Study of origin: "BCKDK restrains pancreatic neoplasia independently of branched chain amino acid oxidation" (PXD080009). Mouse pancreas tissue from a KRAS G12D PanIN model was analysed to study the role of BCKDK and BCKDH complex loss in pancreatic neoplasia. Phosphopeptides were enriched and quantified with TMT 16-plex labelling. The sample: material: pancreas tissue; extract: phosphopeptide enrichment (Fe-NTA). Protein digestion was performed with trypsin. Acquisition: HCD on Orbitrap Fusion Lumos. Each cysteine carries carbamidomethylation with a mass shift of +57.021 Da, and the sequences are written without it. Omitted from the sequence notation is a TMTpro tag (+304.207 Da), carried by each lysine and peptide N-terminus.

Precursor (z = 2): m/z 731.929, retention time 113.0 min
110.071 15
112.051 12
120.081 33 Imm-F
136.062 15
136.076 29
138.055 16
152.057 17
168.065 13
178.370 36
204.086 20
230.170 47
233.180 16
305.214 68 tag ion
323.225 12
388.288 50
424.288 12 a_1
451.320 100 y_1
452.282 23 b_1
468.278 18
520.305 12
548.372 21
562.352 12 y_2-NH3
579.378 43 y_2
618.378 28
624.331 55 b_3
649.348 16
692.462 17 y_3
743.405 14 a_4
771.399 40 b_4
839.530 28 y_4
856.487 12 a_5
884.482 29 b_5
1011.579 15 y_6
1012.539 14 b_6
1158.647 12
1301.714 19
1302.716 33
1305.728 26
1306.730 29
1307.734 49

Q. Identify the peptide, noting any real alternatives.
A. {"FGDFIQK": "99%"}

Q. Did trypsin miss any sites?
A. Missed cleavages: none.

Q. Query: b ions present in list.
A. b1, b3, b4, b5 and b6.